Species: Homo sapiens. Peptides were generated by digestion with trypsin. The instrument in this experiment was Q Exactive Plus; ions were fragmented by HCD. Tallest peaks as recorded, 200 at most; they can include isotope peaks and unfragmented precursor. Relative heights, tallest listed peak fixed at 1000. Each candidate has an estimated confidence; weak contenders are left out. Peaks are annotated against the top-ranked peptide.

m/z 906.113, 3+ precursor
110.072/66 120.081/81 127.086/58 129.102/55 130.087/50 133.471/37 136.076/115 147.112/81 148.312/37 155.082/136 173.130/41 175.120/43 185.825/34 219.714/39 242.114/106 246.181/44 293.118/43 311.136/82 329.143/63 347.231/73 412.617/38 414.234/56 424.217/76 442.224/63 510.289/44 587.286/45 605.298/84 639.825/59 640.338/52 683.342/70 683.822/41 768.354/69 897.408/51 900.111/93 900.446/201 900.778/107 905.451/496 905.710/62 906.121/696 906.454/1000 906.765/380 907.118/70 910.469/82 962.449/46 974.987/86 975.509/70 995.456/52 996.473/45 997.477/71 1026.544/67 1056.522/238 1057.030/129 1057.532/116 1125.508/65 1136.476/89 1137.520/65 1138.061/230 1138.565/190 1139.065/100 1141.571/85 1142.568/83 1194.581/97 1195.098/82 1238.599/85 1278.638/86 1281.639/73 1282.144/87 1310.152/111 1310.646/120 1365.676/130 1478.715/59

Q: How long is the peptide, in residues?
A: Residues: 24.

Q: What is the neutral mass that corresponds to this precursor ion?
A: (m/z − 1.00728) × 3 = 2715.317 Da.

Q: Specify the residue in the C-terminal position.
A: Lysine, written K.

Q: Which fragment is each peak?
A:
147.112	y1
246.181	y2
347.231	y3
510.289	y4
1026.544	y9
1141.571	y10
1278.638	y11
639.825	y11 2+
1365.676	y12
683.342	y12 2+
910.469	y16 2+
974.987	y17 2+
1056.522	y18 2+
1138.061	y19 2+
1194.581	y20 2+
1281.639	y22 2+
1310.152	y23 2+
155.082	b2
242.114	b3
329.143	b4
442.224	b5
605.298	b6
768.354	b7
897.408	b8
996.473	b9
1125.508	b10
1238.599	b11
129.102	y1-H2O
130.087	y1-NH3
311.136	b4-H2O
424.217	b5-H2O
587.286	b6-H2O
127.086	a2
414.234	a5
900.111	prec-H2O 3+
900.446	prec-NH3 3+
906.121	prec 3+
110.072	imm. H
136.076	imm. Y
900.778	prec-NH3 3+ M+1
906.454	prec 3+ M+1
1057.030	y18 2+ M+1
1057.532	y18 2+ M+2
1138.565	y19 2+ M+1
1139.065	y19 2+ M+2
1142.568	y10 M+1
1282.144	y22 2+ M+1
1310.646	y23 2+ M+1

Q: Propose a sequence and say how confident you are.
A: PGSSLYYEVEILSHDSTSQLYTVK
Confidence in the match: 99%

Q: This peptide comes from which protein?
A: Delta(14)-sterol reductase LBR (LBR, Q14739), residues 17 to 40.

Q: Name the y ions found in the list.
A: y1, y2, y3, y4, y9, y10, y11, y12, y16, y17, y18, y19, y20, y22 and y23.

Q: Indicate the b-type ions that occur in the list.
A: b2, b3, b4, b5, b6, b7, b8, b9, b10 and b11.